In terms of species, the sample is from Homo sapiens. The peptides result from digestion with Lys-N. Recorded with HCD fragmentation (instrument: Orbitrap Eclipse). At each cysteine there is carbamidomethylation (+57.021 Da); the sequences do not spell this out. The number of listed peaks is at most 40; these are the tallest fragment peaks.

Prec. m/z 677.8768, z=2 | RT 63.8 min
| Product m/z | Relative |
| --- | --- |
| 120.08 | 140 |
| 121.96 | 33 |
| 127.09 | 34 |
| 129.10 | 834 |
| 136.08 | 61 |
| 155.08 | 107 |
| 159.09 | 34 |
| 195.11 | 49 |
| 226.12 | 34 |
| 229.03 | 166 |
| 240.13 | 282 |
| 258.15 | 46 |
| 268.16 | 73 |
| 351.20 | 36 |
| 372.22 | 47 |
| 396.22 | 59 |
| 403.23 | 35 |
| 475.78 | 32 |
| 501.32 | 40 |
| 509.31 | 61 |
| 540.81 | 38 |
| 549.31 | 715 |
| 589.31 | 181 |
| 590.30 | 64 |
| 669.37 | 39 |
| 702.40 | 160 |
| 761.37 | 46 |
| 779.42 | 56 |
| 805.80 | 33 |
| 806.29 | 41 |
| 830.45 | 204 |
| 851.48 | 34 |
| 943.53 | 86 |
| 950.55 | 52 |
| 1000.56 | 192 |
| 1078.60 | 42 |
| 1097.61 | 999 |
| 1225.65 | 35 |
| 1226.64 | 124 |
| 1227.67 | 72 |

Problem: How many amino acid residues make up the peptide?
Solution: Residue count: 11.

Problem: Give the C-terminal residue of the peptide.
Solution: Glutamate (E).

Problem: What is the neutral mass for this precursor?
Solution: A neutral mass of 1353.739 Da follows from (m/z − 1.00728) × 2.

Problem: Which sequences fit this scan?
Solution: KEPGLQIWRVE (0.99)

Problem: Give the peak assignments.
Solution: 403.23 y3 | 589.31 y4 | 702.40 y5 | 830.45 y6 | 943.53 y7 | 1000.56 y8 | 1097.61 y9 | 549.31 y9²⁺ | 1226.64 y10 | 258.15 b2 | 540.81 y9-NH3²⁺ | 240.13 b2-H2O | 669.37 precursor-NH3²⁺ | 127.09 int. PG-CO | 155.08 int. PG | 268.16 int. PGL | 396.22 int. PGLQ | 509.31 int. PGLQI | 159.09 imm W